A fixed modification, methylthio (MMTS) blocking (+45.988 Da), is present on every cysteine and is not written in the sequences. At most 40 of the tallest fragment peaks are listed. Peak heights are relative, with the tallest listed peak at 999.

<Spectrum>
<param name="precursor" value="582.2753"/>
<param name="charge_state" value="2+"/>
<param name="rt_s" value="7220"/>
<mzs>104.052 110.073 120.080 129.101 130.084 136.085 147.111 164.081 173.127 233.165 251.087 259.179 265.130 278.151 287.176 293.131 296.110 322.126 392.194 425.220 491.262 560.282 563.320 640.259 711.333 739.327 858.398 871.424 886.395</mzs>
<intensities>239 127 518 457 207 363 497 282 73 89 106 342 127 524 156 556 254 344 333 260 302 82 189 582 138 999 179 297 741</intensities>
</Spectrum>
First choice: [Delta:H(2)C(2)]-HEVVCVFMK, probability 85%
PTMs: an acetaldehyde adduct on the N-terminus; Calculated monoisotopic mass: 1162.5337 Da; Bond coverage: 8 of 8; From protein: Novel secreted protein 16 (nsp-16, G3C8V7); Position in protein: 144-152
Fragment ions:
m/z 147.111: y1
m/z 278.151: y2
m/z 425.220: y3
m/z 871.424: y7
m/z 164.081: b1
m/z 392.194: b3
m/z 491.262: b4
m/z 640.259: b5
m/z 739.327: b6
m/z 886.395: b7
m/z 129.101: y1-18
m/z 130.084: y1-17
m/z 136.085: a1
m/z 265.130: a2
m/z 711.333: a6
m/z 858.398: a7
m/z 104.052: imm. M
m/z 110.073: imm. H
m/z 120.080: imm. F

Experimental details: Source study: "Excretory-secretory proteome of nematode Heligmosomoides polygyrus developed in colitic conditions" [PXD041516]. Taxon: Heligmosomoides polygyrus bakeri. Sample details: material: excretory-secretory products; time: L4 stage (6 days post infection). The protease here was trypsin. The measurements were made on LTQ Orbitrap Elite.